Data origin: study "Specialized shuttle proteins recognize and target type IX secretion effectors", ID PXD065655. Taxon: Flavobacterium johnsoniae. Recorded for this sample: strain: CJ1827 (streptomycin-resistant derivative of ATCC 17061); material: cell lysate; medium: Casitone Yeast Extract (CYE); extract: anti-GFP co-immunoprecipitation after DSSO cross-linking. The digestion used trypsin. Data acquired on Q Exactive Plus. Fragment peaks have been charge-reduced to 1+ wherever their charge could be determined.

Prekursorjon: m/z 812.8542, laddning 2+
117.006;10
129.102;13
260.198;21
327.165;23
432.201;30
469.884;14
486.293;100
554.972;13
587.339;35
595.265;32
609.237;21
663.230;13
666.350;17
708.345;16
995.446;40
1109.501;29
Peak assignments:
432.201: y3
595.265: y4
708.345: y5
995.446: y8
1109.501: y9
Interpretation: GAGSNENGTEIYC[Carbamidomethyl]PR
Estimated confidence: high, 90%
Molecular formula: C65H101N21O26S
Intensity explained: 34%
Backbone bonds with an ion: 5 of 14
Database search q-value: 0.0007
Protein match: Pectate lyase superfamily protein domain-containing protein (SAMN05444388_11268, A0A1M5TWR4)
Species: Flavobacterium johnsoniae
Observed mass: 1623.694 Da